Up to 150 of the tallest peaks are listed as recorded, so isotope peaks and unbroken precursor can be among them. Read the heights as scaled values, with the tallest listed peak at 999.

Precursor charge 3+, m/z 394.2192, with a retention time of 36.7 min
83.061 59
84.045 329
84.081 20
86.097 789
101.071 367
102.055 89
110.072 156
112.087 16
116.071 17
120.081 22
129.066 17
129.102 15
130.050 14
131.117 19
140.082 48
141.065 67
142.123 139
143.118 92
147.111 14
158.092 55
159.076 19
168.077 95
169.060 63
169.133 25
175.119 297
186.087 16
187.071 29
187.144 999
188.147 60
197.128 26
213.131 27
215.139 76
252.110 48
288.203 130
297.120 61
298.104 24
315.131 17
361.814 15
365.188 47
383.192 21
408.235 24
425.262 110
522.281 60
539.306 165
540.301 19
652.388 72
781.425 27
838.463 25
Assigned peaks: 187.144 = a2 | 86.097 = L/I immonium | 101.071 = Q immonium | 84.045 = E-H2O immonium | 175.119 = y1 | 539.306 = y4 | 110.072 = H immonium | 288.203 = y2 | 425.262 = y3 | 102.055 = E immonium | 215.139 = b2 | 652.388 = y5 | 169.060 = int(GE-H2O) | 297.120 = int(QGE-H2O) | 522.281 = y4-NH3 | 188.147 = a2 13C | 158.092 = y1-NH3 | 252.110 = int(NH) | 187.071 = int(GE) | 781.425 = y6 | 197.128 = b2-H2O | 408.235 = y3-NH3 | 383.192 = b4-NH3 | 159.076 = int(GE-CO) | 540.301 = y9(2+) | 315.131 = int(QGE) | 186.087 = int(QG) | 112.087 = R-NH3 immonium
Assignment: TIQGEINHLR
Posterior probability: 0.99
Theoretical neutral mass: 1179.6360 Da
Intensity explained: 84%
Cleavages seen: 8 of 9
Observed mass: 1179.636 Da
Order not fixed by the main ion series: Q3-G4

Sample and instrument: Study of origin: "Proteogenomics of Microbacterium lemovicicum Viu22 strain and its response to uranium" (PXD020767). This one is from Microbacterium sp. LEw-1055. Conditions of this sample: strain: Viu22. The enzyme used for digestion was trypsin. Instrument: Q Exactive HF.